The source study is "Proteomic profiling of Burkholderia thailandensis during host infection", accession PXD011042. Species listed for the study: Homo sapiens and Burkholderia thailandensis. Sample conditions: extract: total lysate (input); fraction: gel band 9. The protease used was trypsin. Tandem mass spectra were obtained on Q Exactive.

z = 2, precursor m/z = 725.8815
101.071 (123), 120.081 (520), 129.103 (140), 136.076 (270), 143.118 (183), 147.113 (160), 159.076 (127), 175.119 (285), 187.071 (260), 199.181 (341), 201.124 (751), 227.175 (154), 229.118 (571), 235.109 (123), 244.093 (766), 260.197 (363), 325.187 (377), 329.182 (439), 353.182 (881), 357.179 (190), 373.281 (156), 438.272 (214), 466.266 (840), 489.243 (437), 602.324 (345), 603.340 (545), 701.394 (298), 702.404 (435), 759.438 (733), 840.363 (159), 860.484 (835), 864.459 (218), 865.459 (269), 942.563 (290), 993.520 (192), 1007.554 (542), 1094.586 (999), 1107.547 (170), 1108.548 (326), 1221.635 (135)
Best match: GEGLSFTGVSEVIR [99%]
Modified residues: none; Elemental formula: C63H103N17O22; Calculated monoisotopic mass: 1449.7464 Da; Species: Burkholderia thailandensis; Neutral mass: 1449.748 Da; Stretches of unproven order: G1-E2, G8-V9, S10-I13
Peak identities: {"immonium F": 120.08, "a2": 159.08, "y1": 175.12, "b2": 187.07, "int LS": 201.12, "int EV": 229.12, "int SF": 235.11, "b3": 244.09, "a4": 329.18, "b4": 357.18, "y5": 603.34, "y7": 759.44, "y8": 860.48, "y9": 1007.55, "y10": 1094.59}